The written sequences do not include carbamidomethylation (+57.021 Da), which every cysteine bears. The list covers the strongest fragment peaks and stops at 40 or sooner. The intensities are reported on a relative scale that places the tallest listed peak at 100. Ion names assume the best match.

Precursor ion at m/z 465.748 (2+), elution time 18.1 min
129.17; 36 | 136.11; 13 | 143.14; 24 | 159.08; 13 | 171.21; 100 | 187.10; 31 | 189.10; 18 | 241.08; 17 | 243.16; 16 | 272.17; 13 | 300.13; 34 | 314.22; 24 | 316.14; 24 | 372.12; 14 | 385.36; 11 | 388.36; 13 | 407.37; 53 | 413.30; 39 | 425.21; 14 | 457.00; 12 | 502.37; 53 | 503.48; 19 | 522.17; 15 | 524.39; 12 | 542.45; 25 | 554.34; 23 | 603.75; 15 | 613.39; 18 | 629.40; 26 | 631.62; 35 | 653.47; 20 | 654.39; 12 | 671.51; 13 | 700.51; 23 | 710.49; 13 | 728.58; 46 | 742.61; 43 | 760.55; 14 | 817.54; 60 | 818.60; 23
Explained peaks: y2 +VA at 189.10; y4 +KA at 388.36; y6 +GG at 502.37; y7 +E at 631.62; y8 +E at 760.55; y9 +G at 817.54; b2 +IG at 171.21; b3 +E at 300.13; b7 at 671.51; b8 +A at 742.61; y7-H2O at 613.39; b7-H2O at 653.47; a2 at 143.14; a3 at 272.17; parent-H2O^2+ at 457.00; y6 13C at 503.48; y9 13C at 818.60
Possible identities: {"IGEEGGKAVA": 0.99}
PTMs: none
Molecular formula: C39H67N11O15
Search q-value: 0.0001
Protein: Ubiquinol-cytochrome c reductase iron-sulfur subunit (petA, A0A1S1PAB1)
Protein's organism: Methylorubrum extorquens

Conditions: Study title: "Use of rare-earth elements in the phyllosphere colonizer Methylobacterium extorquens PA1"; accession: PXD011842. Sample origin: Methylorubrum extorquens PA1. Sample conditions: strain: PA1; material: bacterial cells. Protease used: trypsin. Setup: Orbitrap Fusion, HCD. Low-resolution MS/MS; allow 0.5 m/z on fragment masses.